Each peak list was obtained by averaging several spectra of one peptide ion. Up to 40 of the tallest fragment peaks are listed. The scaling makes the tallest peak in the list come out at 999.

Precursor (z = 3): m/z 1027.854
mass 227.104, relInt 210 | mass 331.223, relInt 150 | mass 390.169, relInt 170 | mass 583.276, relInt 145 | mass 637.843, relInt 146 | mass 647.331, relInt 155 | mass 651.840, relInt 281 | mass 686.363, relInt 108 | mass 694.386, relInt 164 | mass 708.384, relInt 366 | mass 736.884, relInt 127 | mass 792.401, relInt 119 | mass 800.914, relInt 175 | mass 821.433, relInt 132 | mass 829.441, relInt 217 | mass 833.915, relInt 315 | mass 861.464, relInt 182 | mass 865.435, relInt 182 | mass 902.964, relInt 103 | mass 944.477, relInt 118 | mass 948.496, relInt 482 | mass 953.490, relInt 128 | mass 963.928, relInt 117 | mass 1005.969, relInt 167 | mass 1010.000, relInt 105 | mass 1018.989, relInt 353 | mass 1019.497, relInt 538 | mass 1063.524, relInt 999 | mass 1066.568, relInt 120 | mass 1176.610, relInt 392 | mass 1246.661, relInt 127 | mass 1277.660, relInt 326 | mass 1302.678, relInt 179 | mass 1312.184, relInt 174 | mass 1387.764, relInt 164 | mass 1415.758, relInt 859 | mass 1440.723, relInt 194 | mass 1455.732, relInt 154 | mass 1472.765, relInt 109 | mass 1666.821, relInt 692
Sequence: SENKTTGDRLSIIPEYTLN[Deamidated]STLSWQAR (confidence 90%)
PTMs: deamidation on N19 | Chemical formula: C133H213N37O47 | Theoretical neutral mass: 3080.5415 Da | Matched intensity: 67% | Bond coverage: 10 of 26 | Protein match: Ferrienterobactin receptor (fepA, P05825) | Position in protein: 612-638 | Order not shown by the fragments: S1-K4, T5-I12, P14-E15, T21-L22, S23-R27
Interpreted peaks: y5 (647.331) | y7 (861.464) | y8 (948.496) | y9 (1063.524) | y10 (1176.610) | y11 (1277.660) | y12 (1440.723) | y14 (1666.821) | y14(2+) (833.915) | y23(2+) (1312.184) | b12 (1302.678) | b12(2+) (651.840) | b13 (1415.758) | b13(2+) (708.384) | b15(2+) (821.433) | b16(2+) (902.964) | b17(2+) (953.490) | b17-18(2+) (944.477) | a13 (1387.764) | internal-PE (227.104) | internal-PEY (390.169)

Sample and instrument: Organism: Escherichia coli. Fragmentation was carried out by HCD.